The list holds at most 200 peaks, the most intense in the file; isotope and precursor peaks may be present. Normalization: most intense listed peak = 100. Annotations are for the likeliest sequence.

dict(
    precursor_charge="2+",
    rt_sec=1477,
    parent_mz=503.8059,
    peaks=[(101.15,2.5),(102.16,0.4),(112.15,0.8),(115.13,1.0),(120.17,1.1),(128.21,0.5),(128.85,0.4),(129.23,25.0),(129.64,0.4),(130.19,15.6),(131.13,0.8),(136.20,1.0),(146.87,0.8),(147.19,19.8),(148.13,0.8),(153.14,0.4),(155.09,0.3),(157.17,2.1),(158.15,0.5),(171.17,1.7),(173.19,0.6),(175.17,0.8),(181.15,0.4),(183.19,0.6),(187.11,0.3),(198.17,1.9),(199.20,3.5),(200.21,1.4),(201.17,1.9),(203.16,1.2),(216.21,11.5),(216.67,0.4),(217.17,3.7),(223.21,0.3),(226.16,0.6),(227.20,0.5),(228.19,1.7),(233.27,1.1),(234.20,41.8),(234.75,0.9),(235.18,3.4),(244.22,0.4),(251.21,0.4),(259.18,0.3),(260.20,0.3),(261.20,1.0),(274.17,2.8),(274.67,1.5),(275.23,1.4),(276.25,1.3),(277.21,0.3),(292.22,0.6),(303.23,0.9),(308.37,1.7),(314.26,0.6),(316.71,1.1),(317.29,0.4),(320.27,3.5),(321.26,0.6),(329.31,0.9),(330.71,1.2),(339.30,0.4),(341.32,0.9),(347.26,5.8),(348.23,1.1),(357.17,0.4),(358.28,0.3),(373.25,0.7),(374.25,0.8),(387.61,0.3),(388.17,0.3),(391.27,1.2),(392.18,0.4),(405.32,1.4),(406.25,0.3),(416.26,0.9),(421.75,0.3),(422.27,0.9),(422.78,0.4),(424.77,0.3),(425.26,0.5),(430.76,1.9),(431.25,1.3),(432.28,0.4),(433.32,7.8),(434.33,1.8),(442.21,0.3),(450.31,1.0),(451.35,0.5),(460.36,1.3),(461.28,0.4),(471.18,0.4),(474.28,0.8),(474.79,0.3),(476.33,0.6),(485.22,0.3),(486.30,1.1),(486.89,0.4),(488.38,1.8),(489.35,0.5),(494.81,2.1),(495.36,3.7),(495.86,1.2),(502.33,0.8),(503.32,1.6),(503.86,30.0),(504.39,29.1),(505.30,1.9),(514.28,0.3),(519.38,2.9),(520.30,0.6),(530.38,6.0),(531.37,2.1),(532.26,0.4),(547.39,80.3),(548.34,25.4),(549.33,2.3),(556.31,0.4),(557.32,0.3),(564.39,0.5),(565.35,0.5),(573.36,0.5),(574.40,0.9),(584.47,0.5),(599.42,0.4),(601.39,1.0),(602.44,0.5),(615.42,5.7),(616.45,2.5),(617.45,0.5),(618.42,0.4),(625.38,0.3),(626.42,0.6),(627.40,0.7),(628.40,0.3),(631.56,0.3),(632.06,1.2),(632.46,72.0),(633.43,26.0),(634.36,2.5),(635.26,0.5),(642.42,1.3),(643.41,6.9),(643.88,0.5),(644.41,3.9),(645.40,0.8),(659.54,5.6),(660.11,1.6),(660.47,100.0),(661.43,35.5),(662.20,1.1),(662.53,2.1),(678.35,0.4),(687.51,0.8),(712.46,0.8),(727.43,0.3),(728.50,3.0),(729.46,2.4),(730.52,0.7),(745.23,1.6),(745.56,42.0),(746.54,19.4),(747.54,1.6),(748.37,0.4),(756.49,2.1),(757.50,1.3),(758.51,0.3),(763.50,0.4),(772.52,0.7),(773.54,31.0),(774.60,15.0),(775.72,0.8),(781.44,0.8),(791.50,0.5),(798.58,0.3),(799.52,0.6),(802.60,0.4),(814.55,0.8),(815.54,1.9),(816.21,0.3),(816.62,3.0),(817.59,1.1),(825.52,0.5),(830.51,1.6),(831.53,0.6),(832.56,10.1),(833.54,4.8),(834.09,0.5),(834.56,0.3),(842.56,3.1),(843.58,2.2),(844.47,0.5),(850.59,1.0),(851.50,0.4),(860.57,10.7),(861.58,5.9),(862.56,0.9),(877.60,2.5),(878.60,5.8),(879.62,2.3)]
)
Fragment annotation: 147.19 [y1] | 234.20 [y2] | 347.26 [y3] | 320.27 [b2] | 433.32 [b3] | 547.39 [b4] | 660.47 [b5] | 773.54 [b6] | 860.57 [b7] | 216.21 [y2-18] | 530.38 [b4-17] | 643.41 [b5-17] | 756.49 [b6-17] | 842.56 [b7-18] | 519.38 [a4] | 129.23 [a1 or y1-18] | 832.56 [y7-18 or a7] | 434.33 [b3 isotope] | 531.37 [b4-17 isotope] | 548.34 [b4 isotope] | 661.43 [b5 isotope] | 774.60 [b6 isotope] | 861.58 [b7 isotope]
Putative IDs:
1. RYLNIISK [99%]
PTMs: none
Formula: C46H79N13O12
Error: +0.1 ppm
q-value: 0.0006
Species: Chlamydomonas reinhardtii
Measured neutral mass: 1005.597 Da

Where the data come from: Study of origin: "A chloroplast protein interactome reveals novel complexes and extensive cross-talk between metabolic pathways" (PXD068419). The sample was obtained from Chlamydomonas reinhardtii. Sample details: material: cells; genotype: expressing Venus-3xFLAG-tagged chloroplast protein; treatment: anti-FLAG affinity purification; medium: TP medium, air bubbling, 150 umol photons m-2 s-1 light; extract: FLAG pull-down eluate, in-gel tryptic digest. Proteolysis was carried out with trypsin. Instrument: Orbitrap Fusion Lumos. Expect fragment mass errors of up to 0.5 m/z.